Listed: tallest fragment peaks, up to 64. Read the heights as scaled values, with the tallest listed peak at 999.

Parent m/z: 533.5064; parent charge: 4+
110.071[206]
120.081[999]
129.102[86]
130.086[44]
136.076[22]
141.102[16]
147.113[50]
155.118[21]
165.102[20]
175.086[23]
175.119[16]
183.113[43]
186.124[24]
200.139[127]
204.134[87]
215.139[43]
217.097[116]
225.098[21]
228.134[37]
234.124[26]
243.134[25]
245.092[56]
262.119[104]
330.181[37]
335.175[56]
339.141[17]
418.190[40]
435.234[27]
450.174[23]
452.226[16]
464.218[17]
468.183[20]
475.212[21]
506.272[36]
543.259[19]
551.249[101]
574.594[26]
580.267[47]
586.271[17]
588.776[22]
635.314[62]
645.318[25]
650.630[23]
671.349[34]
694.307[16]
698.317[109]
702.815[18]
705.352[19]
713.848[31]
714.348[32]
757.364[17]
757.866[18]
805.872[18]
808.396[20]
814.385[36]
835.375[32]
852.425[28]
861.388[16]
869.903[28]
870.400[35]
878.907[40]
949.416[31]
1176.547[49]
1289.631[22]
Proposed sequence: FNIENSHININHFSEMGK, 0.99
PTMs: none
Theoretical neutral mass: 2129.9953 Da
Error: +0.6 ppm
Backbone bonds with an ion: 15 of 17
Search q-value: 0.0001
Source protein: Beta sliding clamp (dnaN, A0A857DEU1)
Species: Dehalobacter restrictus
Stretches of unproven order: F1-N2, N9-I10
Fragment matches: {"110.07": "immonium H", "120.08": "immonium F", "129.10": "y1-H2O", "130.09": "y1-NH3", "147.11": "y1", "186.12": "y2-H2O", "200.14": "internal NI-CO", "204.13": "y2", "215.14": "internal IE-CO", "225.10": "internal SH", "228.13": "internal NI", "234.12": "a2", "243.13": "internal IE", "245.09": "b2-NH3", "262.12": "b2", "335.18": "y3", "339.14": "internal NSH", "418.19": "y7^2", "452.23": "internal NSHI", "464.22": "y4", "468.18": "internal ENSH", "475.21": "y8^2", "543.26": "y14^3", "551.25": "y5", "580.27": "y10-NH3^2", "586.27": "y15^3", "588.78": "y10^2", "645.32": "y11^2", "698.32": "y6", "713.85": "y12^2", "714.35": "y12^2 iso1", "757.36": "y13^2", "757.87": "y13^2 iso1", "805.87": "y14-NH3^2", "814.39": "y14^2", "835.38": "y7", "869.90": "y15-H2O^2", "870.40": "y15-NH3^2", "878.91": "y15^2", "949.42": "y8", "1176.55": "y10", "1289.63": "y11"}

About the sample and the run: The material is from Dehalobacter restrictus. Proteolysis: trypsin. Acquisition: HCD on Orbitrap Exploris 480.